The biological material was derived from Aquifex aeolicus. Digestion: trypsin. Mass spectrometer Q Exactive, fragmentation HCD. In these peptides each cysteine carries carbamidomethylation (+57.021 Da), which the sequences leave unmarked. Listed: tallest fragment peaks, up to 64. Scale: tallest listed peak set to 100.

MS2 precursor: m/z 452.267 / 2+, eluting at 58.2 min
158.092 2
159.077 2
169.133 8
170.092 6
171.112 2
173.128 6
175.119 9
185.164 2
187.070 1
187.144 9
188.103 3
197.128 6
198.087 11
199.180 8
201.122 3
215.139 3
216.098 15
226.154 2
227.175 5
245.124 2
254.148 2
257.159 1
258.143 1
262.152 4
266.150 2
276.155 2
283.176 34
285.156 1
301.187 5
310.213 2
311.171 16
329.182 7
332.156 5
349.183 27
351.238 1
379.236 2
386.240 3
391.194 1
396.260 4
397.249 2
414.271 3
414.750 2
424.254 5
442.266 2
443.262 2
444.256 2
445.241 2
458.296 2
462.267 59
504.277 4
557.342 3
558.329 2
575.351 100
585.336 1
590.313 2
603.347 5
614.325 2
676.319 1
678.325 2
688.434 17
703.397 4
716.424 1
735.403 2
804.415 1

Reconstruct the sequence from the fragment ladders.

Precursor neutral mass is 902.519 Da (m/z 452.267, charge state 2+).

The y series is read from the C-terminus and starts from water plus a proton (19.018):
y1 175.119: +156.101 = R
y2 262.152: +87.033 = S
y3 349.183: +87.031 = S
y4 462.267: +113.084 = L/I
y5 575.351: +113.084 = L/I
y6 688.434: +113.083 = L/I
Taking the last y ion from MH+ leaves 215.09 = a gap that may be N + T, or Q + S (this step gives no order)

Series: b; read from: N-terminus; start: a proton (1.007):
b(n) 216.098: +215.091 = a gap that may be N + T, or Q + S (this step gives no order)
b(n) 329.182: +113.084 = L/I
b(n) 442.266: +113.084 = L/I

Sequence with mass gaps: {215.091}LLLSSR. Leu and Ile weigh the same, so both are written L.

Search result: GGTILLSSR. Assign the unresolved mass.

The gap of 215.091 is GGT, calculated 215.091.
Peptide mass: 902.519 Da (calculated).

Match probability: 99%
Identified fragments: 575.351 [y5] | 462.267 [y4] | 349.183 [y3] | 688.434 [y6] | 311.171 [b4-H2O] | 216.098 [b3] | 198.087 [b3-H2O] | 175.119 [y1] | 187.144 [int(TI-CO)] | 199.180 [int(IL-CO)] | 329.182 [b4] | 173.128 [int(LS-CO)] | 197.128 [int(TI-H2O)] | 301.187 [a4] | 424.254 [b5-H2O] | 227.175 [int(IL)] | 332.156 [y3-NH3] | 262.152 [y2] | 215.139 [int(TI)] | 188.103 [a3] | 386.240 [y7-H2O^2] | 201.122 [int(LS)] | 557.342 [y5-H2O] | 414.271 [a5] | 245.124 [y2-NH3] | 159.077 [int(GT)] | 442.266 [b5] | 158.092 [y1-NH3] | 444.256 [y4-H2O] | 443.262 [precursor-H2O^2] | 445.241 [y4-NH3] | 558.329 [y5-NH3] | 414.750 [y8-H2O^2]